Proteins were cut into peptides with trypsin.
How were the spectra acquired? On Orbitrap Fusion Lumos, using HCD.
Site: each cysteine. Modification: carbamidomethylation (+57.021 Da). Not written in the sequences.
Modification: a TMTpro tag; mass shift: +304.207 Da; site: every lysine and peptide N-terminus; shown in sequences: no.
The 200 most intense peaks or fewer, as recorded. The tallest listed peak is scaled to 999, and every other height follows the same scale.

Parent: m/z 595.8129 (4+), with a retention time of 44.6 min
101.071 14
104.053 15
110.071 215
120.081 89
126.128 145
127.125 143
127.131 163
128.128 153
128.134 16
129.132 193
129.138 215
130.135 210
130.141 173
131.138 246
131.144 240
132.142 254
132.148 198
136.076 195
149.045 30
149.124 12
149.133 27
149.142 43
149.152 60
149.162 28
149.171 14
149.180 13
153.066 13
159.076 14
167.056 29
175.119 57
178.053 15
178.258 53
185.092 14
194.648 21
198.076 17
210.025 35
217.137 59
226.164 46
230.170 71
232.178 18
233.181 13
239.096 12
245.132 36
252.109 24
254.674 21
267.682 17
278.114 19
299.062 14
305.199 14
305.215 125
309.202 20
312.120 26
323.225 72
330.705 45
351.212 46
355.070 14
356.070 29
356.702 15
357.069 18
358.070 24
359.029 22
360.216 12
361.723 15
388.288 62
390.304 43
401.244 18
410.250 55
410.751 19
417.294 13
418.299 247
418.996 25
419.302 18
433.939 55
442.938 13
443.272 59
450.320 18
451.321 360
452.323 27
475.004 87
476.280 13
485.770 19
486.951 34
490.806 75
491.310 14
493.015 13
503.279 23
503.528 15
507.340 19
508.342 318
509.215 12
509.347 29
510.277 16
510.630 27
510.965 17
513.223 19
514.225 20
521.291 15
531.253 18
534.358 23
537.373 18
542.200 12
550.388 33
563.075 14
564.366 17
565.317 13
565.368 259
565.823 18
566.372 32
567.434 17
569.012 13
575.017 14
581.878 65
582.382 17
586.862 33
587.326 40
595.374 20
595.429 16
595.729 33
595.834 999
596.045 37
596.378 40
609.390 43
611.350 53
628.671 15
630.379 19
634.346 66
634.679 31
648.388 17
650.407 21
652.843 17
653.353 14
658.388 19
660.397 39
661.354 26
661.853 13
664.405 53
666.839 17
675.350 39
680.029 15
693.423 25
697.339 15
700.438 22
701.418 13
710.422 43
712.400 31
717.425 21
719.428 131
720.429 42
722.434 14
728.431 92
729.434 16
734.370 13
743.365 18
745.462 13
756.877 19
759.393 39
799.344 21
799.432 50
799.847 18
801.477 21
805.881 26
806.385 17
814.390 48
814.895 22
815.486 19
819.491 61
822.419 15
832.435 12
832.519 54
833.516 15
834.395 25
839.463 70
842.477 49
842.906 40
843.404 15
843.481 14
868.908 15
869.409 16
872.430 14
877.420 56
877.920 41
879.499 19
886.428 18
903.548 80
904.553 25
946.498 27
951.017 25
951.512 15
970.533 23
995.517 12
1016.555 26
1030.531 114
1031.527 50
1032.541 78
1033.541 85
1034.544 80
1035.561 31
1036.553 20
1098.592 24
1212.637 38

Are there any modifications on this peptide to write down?
Modifications to report: none.

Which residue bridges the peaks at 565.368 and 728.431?
The residue mass of tyrosine (Y) is 163.063, which matches the gap of 163.063.

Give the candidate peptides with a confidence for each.
1. IFYNQQNHYDGSTGK (confidence 0.99)

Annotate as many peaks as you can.
101.071 immonium Q
110.071 immonium H
120.081 immonium F
126.128 tag reporter
127.125 tag reporter
127.131 tag reporter
128.128 tag reporter
128.134 tag reporter
129.132 tag reporter
129.138 tag reporter
130.135 tag reporter
130.141 tag reporter
131.138 tag reporter
131.144 tag reporter
132.142 tag reporter
132.148 tag reporter
136.076 immonium Y
159.076 internal-TG
226.164 y1^2
252.109 internal-NH
254.674 y2^2
278.114 internal-YN
305.199 y3^2
305.215 whole tag
390.304 a1
418.299 b1
419.302 b1 13C
451.321 y1
452.323 y1 13C
508.342 y2
509.347 y2 13C
537.373 a2
565.368 b2
566.372 b2 13C
609.390 y3
666.839 b8-17^2
675.350 b8^2
697.339 y10-17^2
700.438 a3
710.422 b3-18
728.431 b3
729.434 b3 13C
756.877 b9^2
805.881 b10-17^2
806.385 b10-17^2 13C
814.390 b10^2
814.895 b10^2 13C
834.395 b11-17^2
842.477 b4
842.906 b11^2
843.404 b11^2 13C
843.481 b4 13C
877.420 b12-18^2
877.920 b12-18^2 13C
886.428 b12^2
970.533 b5
1098.592 b6
1212.637 b7